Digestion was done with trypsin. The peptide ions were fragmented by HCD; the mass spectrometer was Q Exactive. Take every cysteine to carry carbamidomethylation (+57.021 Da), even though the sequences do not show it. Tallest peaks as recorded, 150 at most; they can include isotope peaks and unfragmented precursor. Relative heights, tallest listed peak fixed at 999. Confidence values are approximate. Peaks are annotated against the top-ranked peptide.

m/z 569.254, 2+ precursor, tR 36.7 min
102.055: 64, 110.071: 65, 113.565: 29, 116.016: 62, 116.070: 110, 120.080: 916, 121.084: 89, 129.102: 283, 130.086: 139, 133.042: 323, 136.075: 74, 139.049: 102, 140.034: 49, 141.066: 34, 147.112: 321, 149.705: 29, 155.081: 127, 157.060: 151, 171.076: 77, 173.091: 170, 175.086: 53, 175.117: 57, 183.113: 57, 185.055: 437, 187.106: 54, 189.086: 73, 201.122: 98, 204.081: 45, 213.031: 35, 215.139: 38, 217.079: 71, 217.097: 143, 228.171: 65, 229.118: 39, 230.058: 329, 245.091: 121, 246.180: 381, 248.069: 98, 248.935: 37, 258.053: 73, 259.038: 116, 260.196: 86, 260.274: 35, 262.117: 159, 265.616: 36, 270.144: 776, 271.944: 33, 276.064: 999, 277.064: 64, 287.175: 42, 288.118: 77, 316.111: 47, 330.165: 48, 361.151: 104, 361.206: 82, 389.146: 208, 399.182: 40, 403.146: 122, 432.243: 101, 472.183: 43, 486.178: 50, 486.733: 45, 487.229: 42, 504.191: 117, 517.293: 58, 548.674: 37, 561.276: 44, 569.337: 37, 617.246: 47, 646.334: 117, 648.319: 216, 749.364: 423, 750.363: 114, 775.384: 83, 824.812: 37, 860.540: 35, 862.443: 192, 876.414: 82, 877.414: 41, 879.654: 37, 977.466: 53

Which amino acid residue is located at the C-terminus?
K (lysine).

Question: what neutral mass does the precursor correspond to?
The m/z less the proton mass (1.00728), all multiplied by 2, is 1136.493 Da.

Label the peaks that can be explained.
147.112 y1 +K, 246.180 y2 +V, 361.206 y3 +D, 432.243 y4 +A, 648.319 y6 +SE, 749.364 y7 +T, 862.443 y8 +I, 977.466 y9 +D, 276.064 b2 +CD, 389.146 b3 +I, 129.102 y1-H2O, 130.086 y1-NH3, 228.171 y2-H2O, 258.053 b2-H2O, 472.183 b4-H2O, 133.042 a1, 248.069 a2, 361.151 a3, 288.118 int(SEA), 316.111 int(EAD), 330.165 int(DIT), 403.146 int(SEAD), 102.055 imm E, 277.064 b2 isotope, 750.363 y7 isotope

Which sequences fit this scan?
CDITSEADVK
Reliability: 99%